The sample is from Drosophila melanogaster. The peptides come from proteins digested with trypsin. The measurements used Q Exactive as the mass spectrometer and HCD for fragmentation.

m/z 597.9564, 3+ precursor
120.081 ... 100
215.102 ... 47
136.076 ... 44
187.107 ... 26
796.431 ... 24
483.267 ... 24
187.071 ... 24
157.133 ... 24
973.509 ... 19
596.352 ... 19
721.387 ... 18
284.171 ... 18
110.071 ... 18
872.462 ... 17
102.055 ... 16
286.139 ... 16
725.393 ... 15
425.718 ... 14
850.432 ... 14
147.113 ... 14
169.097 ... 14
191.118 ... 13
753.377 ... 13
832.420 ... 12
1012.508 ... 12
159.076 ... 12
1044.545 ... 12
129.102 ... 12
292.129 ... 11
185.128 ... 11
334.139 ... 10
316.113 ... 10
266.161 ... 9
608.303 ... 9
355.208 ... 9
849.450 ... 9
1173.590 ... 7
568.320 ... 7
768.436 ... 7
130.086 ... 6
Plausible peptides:
  VDAFGEEATFELGAAHK, probability 99%
Elemental formula: C80H118N20O27; Order taken from the database: V1-D2, F4-E6, G13-A14
Assigned peaks: {"imm. F": 120.081, "b2": 215.102, "a2": 187.107, "y5": 483.267, "DA internal": 187.071, "y9": 973.509, "y6": 596.352, "y2": 284.171, "imm. H": 110.071, "y8": 872.462, "imm. E": 102.055, "b3": 286.139, "y7": 725.393, "y1": 147.113, "DA-CO internal": 159.076, "y10": 1044.545, "y1-H2O": 129.102, "DAF internal": 334.139, "GEE internal": 316.113, "y2-H2O": 266.161, "y3": 355.208, "y11": 1173.590, "y1-NH3": 130.086}